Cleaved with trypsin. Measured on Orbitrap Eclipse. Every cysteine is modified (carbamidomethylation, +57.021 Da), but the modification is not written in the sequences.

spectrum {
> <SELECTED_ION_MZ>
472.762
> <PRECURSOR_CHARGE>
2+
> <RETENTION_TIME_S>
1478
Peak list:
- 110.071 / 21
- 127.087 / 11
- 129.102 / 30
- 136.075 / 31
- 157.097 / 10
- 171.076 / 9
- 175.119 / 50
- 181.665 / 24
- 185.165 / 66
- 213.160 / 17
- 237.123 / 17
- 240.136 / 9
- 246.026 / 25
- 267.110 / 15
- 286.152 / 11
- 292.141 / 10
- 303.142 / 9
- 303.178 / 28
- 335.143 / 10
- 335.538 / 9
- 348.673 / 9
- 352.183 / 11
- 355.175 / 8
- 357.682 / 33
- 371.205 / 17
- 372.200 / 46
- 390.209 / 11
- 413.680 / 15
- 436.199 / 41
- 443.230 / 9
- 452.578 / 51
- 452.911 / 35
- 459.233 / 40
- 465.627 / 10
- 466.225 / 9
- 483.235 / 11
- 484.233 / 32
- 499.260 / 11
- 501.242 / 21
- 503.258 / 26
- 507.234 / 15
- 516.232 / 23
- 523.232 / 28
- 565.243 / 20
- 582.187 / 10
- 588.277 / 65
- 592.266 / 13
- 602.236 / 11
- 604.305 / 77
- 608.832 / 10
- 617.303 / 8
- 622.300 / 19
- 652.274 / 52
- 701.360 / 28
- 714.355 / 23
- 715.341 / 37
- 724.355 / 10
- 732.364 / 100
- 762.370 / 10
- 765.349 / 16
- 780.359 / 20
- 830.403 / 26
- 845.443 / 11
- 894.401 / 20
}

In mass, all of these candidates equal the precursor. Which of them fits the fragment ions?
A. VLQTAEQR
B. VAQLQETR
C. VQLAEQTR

Result: A, VLQTAEQR.

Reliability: 0.99
Ion assignments:
732.364,y6
604.305,y5
185.165,a2
175.119,y1
715.341,y6-NH3
357.682,y6-H2O^2
303.178,y2
503.258,y4
714.355,y6-H2O
213.160,b2
845.443,y7
286.152,y2-NH3